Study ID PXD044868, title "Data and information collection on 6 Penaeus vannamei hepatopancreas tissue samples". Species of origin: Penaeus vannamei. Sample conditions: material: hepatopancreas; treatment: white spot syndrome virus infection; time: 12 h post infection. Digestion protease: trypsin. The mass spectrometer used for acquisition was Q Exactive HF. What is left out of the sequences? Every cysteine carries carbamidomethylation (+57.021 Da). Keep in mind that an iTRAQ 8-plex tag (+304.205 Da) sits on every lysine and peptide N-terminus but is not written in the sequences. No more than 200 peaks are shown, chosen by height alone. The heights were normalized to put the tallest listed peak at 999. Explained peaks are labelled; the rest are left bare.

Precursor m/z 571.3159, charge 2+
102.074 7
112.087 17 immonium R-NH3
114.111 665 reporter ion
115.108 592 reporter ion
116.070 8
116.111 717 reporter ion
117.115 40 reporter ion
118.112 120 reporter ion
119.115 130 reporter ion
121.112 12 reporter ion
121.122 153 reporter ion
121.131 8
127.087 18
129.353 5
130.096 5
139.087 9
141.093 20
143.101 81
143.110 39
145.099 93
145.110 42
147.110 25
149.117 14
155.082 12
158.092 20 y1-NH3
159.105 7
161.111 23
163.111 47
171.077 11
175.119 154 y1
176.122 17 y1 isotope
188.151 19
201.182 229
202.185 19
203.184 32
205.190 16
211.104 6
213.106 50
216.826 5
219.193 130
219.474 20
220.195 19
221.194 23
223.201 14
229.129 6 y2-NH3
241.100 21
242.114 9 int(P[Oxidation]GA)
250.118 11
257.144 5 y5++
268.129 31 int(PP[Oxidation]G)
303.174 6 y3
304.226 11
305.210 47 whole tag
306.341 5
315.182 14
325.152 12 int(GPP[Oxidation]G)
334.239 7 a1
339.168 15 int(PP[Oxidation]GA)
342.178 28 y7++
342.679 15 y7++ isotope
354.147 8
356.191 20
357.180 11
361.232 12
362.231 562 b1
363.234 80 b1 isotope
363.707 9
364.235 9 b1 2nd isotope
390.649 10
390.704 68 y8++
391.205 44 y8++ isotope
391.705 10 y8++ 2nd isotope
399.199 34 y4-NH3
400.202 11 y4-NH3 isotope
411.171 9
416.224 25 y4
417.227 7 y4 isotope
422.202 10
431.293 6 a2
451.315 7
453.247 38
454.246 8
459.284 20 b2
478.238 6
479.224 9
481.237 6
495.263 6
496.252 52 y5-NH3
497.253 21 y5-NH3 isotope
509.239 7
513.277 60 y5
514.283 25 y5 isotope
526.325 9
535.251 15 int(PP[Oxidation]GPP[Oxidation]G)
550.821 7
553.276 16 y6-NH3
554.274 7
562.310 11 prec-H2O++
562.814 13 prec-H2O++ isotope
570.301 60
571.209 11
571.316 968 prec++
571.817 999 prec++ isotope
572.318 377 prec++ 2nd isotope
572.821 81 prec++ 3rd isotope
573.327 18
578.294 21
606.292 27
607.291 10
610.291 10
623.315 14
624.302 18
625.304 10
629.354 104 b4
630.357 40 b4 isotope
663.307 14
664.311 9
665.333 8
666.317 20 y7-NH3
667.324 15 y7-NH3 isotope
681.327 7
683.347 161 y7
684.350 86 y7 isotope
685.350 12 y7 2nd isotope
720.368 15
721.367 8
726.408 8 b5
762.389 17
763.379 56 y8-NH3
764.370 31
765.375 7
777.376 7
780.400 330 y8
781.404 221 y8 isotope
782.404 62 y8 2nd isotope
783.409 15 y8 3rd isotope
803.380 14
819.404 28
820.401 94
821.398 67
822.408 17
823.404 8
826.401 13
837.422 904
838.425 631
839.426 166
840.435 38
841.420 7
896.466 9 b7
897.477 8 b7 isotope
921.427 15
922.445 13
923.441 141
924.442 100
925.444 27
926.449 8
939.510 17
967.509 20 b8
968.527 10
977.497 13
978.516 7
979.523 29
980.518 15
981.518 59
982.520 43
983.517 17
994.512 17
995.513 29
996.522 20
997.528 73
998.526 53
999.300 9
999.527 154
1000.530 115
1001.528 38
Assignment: GPP[Oxidation]GPP[Oxidation]GAR
Estimated confidence: 70%
Not ruled out: another sequence or form - 30%
Precursor neutral mass: 1140.617 Da